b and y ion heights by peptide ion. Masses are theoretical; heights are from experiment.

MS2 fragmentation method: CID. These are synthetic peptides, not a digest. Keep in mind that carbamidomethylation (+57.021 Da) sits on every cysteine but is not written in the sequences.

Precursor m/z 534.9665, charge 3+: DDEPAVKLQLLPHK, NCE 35
360.104/1.000 <b3>
231.061/0.942 <b2>
686.919/0.512 <y12^2>
488.819/0.385 <y8^2>
381.224/0.337 <y3>
573.872/0.292 <y10^2>
728.893/0.226 <b13^2>
607.393/0.203 <y5>
494.309/0.166 <y4>
627.262/0.130 <b6>
424.771/0.080 <y7^2>
735.451/0.078 <y6>
498.753/0.066 <b9^2>
555.295/0.061 <b10^2>
848.535/0.056 <y7>
611.838/0.049 <b11^2>
744.433/0.046 <y13^2>
457.157/0.044 <b4>
528.194/0.037 <b5>
538.353/0.029 <y9^2>
434.724/0.027 <b8^2>
368.229/0.025 <y6^2>
868.441/0.023 <b8>
284.172/0.018 <y2>
304.200/0.017 <y5^2>
755.357/0.016 <b7>
996.500/0.014 <b9>
660.364/0.013 <b12^2>
976.630/0.012 <y8>
1109.584/0.011 <b10>
247.658/0.008 <y4^2>
378.182/0.007 <b7^2>
1075.699/0.005 <y9>
1222.668/0.003 <b11>
1146.736/0.001 <y10>

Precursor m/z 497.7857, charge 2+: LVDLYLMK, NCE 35
782.412/1.000 <y6>
213.160/0.202 <b2>
554.301/0.052 <y4>
667.385/0.052 <y5>
328.187/0.043 <b3>
881.480/0.040 <y7>
441.244/0.026 <y7^2>
441.271/0.026 <b4>
848.459/0.024 <b7>
391.237/0.019 <y3>
717.418/0.018 <b6>
278.153/0.016 <y2>
604.334/0.012 <b5>
147.113/0.005 <y1>
334.196/0.002 <y5^2>
277.654/0.001 <y4^2>

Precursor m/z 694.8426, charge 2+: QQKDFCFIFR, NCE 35
889.439/1.000 <y6>
1004.466/0.892 <y7>
566.784/0.728 <y8^2>
1132.561/0.569 <y8>
742.370/0.512 <y5>
435.271/0.263 <y3>
322.187/0.261 <y2>
582.340/0.239 <y4>
500.246/0.144 <b4>
647.315/0.138 <b5>
257.124/0.097 <b2>
477.711/0.085 <b7^2>
1214.566/0.053 <b9>
385.219/0.044 <b3>
1067.498/0.032 <b8>
534.253/0.031 <b8^2>
404.176/0.030 <b6^2>
807.345/0.030 <b6>
1260.619/0.010 <y9>
607.787/0.009 <b9^2>
954.414/0.009 <b7>

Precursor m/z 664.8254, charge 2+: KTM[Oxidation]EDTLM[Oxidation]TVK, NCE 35
600.778/1.000 <y10^2>
708.396/0.454 <y6>
1200.549/0.422 <y10>
621.255/0.328 <b5>
591.773/0.312 <b10^2>
952.466/0.269 <y8>
1182.538/0.259 <b10>
823.423/0.245 <y7>
494.264/0.210 <y4>
542.238/0.194 <b9^2>
835.387/0.169 <b7>
1099.501/0.164 <y9>
347.229/0.137 <y3>
1083.470/0.125 <b9>
550.254/0.113 <y9^2>
607.348/0.105 <y5>
982.422/0.097 <b8>
506.228/0.083 <b4>
491.715/0.078 <b8^2>
246.181/0.076 <y2>
230.150/0.054 <b2>
722.303/0.043 <b6>
377.185/0.025 <b3>
412.215/0.017 <y7^2>
361.655/0.010 <b6^2>
311.131/0.004 <b5^2>
418.197/0.004 <b7^2>
304.178/0.001 <y5^2>

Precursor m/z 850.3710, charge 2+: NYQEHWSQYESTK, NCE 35
842.389/1.000 <y7>
1028.468/0.366 <y8>
672.274/0.224 <b5>
1365.549/0.180 <b10>
1165.527/0.179 <y9>
1294.570/0.136 <y10>
627.298/0.108 <y5>
793.350/0.107 <y12^2>
711.818/0.078 <y11^2>
335.193/0.077 <y3>
945.385/0.066 <b7>
406.172/0.062 <b3>
535.215/0.055 <b4>
1236.507/0.049 <b9>
464.235/0.047 <y4>
1073.443/0.044 <b8>
755.357/0.040 <y6>
777.318/0.032 <b12^2>
683.278/0.024 <b10^2>
473.196/0.023 <b7^2>
1452.582/0.023 <b11>
248.160/0.021 <y2>
858.353/0.018 <b6>
583.267/0.016 <y9^2>
537.225/0.011 <b8^2>
1553.629/0.011 <b12>
378.182/0.010 <y6^2>
278.114/0.006 <b2>
1422.628/0.006 <y11>
647.789/0.005 <y10^2>

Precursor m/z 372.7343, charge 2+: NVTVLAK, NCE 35
531.350/1.000 <y5>
214.119/0.294 <b2>
430.302/0.031 <y4>
315.166/0.023 <b3>
315.713/0.023 <y6^2>
630.419/0.017 <y6>
331.234/0.016 <y3>
218.150/0.010 <y2>
147.113/0.008 <y1>
598.356/0.005 <b6>
527.319/0.004 <b5>
414.235/0.002 <b4>
266.179/0.001 <y5^2>

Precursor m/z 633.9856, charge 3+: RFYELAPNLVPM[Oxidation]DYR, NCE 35
602.330/1.000 <b10^2>
697.297/0.667 <y5>
552.795/0.352 <b9^2>
560.776/0.284 <y9^2>
780.404/0.247 <b6>
349.152/0.143 <y5^2>
796.366/0.097 <y6>
596.283/0.064 <b4>
596.295/0.064 <y10^2>
1104.584/0.050 <b9>
1203.652/0.049 <b10>
338.182/0.039 <y2>
877.457/0.031 <b7>
724.374/0.025 <b12^2>
863.419/0.023 <b14^2>
1120.546/0.023 <y9>
398.687/0.022 <y6^2>
709.367/0.022 <b5>
717.358/0.018 <y12^2>
991.500/0.016 <b8>
496.253/0.014 <b8^2>
439.232/0.014 <b7^2>
453.209/0.014 <y3>
300.626/0.014 <y4^2>
512.250/0.013 <y8^2>
909.450/0.012 <y7>
467.240/0.010 <b3>
227.108/0.009 <y3^2>
355.187/0.009 <b5^2>
455.229/0.008 <y7^2>
234.124/0.008 <b3^2>
1023.493/0.007 <y8>
298.645/0.004 <b4^2>
652.837/0.003 <y11^2>
304.177/0.003 <b2>
872.424/0.003 <y14^2>
1191.583/0.002 <y10>

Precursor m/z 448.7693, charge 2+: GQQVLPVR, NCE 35
371.240/1.000 <y3>
711.451/0.836 <y6>
526.298/0.747 <b5>
484.324/0.719 <y4>
356.229/0.614 <y6^2>
583.393/0.607 <y5>
413.214/0.529 <b4>
186.087/0.323 <b2>
314.146/0.270 <b3>
722.420/0.062 <b7>
175.119/0.035 <y1>
420.259/0.025 <y7^2>
274.187/0.016 <y2>
623.351/0.010 <b6>
242.666/0.004 <y4^2>
839.510/0.001 <y7>

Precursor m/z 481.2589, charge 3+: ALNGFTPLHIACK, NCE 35
629.324/1.000 <y11^2>
572.303/0.234 <y10^2>
185.128/0.097 <b2>
470.258/0.079 <y8^2>
543.792/0.070 <y9^2>
299.171/0.023 <b3>
356.193/0.015 <b4>
503.261/0.008 <b5>
491.265/0.005 <y4>
604.309/0.004 <b6>
838.460/0.004 <y7>
378.181/0.003 <y3>
628.324/0.003 <y5>
476.256/0.003 <b9^2>
314.665/0.002 <y5^2>
147.113/0.002 <y1>
685.866/0.002 <y12^2>
939.508/0.002 <y8>
648.332/0.001 <b12^2>
532.798/0.001 <b10^2>
568.317/0.001 <b11^2>
814.446/0.001 <b8>
307.143/0.001 <y2>
371.207/0.001 <y6^2>
701.362/0.001 <b7>
951.505/0.001 <b9>
741.408/0.001 <y6>